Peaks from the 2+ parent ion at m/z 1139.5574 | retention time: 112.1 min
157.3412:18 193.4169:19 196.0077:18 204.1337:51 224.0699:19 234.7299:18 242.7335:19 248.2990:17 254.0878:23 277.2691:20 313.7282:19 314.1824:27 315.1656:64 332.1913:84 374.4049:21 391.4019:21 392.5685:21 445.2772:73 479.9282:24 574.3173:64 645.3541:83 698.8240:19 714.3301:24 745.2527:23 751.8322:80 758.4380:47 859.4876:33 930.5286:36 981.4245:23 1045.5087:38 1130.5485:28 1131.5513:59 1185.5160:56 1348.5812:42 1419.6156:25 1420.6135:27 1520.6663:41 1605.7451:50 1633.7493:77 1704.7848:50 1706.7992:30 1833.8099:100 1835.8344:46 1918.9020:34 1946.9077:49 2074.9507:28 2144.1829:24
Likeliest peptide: TSPSSRDYSGFYATIAELQGK
Certainty: 0.99
Not ruled out: -
Modified residues: none; Mass error: +3.9 ppm; Share of listed intensity explained: 72%; Backbone bonds with an ion: 11 of 20; Source protein: Keratin, type I cytoskeletal 13-like (LOC115575999, A0A671WEC4); Residues: 139-159; Neutral mass: 2277.100 Da
Matched peaks:
m/z 204.13: y2
m/z 314.18: y3-H2O
m/z 315.17: y3-NH3
m/z 332.19: y3
m/z 445.28: y4
m/z 574.32: y5
m/z 645.35: y6
m/z 751.83: b14-H2O++
m/z 758.44: y7
m/z 859.49: y8
m/z 930.53: y9
m/z 981.42: b9
m/z 1045.51: y19++
m/z 1130.55: precursor-H2O++
m/z 1185.52: b11
m/z 1348.58: b12
m/z 1419.62: b13
m/z 1420.61: b13 M+1
m/z 1520.67: b14
m/z 1605.75: a15
m/z 1633.75: b15
m/z 1704.78: b16
m/z 1833.81: b17
m/z 1918.90: a18
m/z 1946.91: b18
m/z 2074.95: b19

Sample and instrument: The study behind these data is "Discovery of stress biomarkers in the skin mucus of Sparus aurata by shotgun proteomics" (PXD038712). The sample derives from Sparus aurata. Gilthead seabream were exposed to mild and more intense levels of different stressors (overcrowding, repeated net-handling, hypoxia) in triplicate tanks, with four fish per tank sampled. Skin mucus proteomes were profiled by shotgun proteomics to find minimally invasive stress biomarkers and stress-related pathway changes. Recorded for this sample: material: skin mucus; treatment: hypoxia. Digested with trypsin. MS used: Q Exactive.